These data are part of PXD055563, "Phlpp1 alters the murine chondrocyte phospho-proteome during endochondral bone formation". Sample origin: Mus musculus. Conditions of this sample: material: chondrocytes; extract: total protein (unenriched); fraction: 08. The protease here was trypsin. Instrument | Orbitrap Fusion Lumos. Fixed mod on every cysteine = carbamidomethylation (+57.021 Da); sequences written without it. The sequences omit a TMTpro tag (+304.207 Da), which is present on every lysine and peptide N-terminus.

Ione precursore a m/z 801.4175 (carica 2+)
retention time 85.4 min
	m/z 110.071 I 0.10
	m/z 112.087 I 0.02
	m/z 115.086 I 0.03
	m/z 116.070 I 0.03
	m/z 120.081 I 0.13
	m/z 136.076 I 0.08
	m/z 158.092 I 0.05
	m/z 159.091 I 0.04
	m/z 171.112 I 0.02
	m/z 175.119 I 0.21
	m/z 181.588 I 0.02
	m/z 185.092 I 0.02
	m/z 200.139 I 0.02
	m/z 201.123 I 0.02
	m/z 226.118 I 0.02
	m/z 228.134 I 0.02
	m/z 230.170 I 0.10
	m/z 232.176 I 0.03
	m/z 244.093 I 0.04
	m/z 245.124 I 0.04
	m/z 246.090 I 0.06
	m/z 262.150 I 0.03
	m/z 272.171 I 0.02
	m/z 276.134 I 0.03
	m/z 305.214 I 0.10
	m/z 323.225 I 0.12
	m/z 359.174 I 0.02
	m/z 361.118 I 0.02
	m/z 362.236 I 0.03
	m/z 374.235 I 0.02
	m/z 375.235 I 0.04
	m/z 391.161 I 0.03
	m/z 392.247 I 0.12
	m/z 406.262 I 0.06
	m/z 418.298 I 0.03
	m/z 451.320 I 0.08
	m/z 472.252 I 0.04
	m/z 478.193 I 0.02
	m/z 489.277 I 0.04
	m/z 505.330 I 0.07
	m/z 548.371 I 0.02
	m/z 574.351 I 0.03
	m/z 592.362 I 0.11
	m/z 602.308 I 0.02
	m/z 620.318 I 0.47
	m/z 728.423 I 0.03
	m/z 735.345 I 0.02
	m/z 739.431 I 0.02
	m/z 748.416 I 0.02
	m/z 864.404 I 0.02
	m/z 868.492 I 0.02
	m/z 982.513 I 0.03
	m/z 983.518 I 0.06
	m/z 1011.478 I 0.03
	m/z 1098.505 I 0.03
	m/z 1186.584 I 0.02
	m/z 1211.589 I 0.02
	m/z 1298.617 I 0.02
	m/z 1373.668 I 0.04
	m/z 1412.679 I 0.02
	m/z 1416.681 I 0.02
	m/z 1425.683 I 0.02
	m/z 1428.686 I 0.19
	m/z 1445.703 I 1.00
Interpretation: SLSFQDMNLSR
Confidence: almost certain, 99%
PTMs: only the fixed ones | Chemical formula: C62[13C]7H113N17[15N]2O22S | Calculated monoisotopic mass: 1600.8204 Da | Matched intensity: 39% | Backbone bonds with an ion: 10 of 10 | Protein match: Probable ATP-dependent RNA helicase DDX27 (Ddx27, Q921N6) | Location: 183-193 | Order taken from the database: none
Peak assignments:
immonium R-NH3	112.087
immonium F	120.081
y1-NH3	158.092
y1	175.119
y2-NH3	245.124
y2	262.150
cleaved tag	305.214
y6-H2O^2	359.174
int DMN	361.118
y3	375.235
int FQD	391.161
b1	392.247
y4-NH3	472.252
int SFQD	478.193
y4	489.277
b2	505.330
b3-H2O	574.351
b3	592.362
y5-H2O	602.308
y5	620.318
y6	735.345
b4	739.431
b6	982.513